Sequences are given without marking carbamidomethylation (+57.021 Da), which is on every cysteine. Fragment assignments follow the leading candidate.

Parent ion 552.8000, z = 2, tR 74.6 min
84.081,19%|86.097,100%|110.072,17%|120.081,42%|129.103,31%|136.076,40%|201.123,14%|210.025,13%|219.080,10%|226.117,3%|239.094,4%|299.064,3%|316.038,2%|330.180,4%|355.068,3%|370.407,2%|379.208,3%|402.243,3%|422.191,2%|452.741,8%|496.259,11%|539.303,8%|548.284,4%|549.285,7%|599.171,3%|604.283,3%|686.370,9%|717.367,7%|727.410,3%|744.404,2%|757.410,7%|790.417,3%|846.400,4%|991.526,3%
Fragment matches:
m/z 86.097: immonium L/I
m/z 110.072: immonium H
m/z 120.081: immonium F
m/z 201.123: b2
m/z 330.180: b3-H2O
m/z 379.208: y6^2
m/z 402.243: y3
m/z 452.741: y7^2
m/z 496.259: y8^2
m/z 539.303: y4
m/z 548.284: b5-H2O
m/z 686.370: y5
m/z 757.410: y6
Ranking:
1) LSFAFHVQR	99%
Precursor error: -2.0 ppm
Share of listed intensity explained: 58%
Cleavages seen: 6 of 8
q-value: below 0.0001
Precursor neutral mass: 1103.585 Da
Stretches of unproven order: V7-R9

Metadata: Species: Caenorhabditis elegans. Experimental condition: material: whole worms; extract: tryptic digest of worm lysate. Peptides were produced with trypsin as the protease. Source instrument: Q Exactive.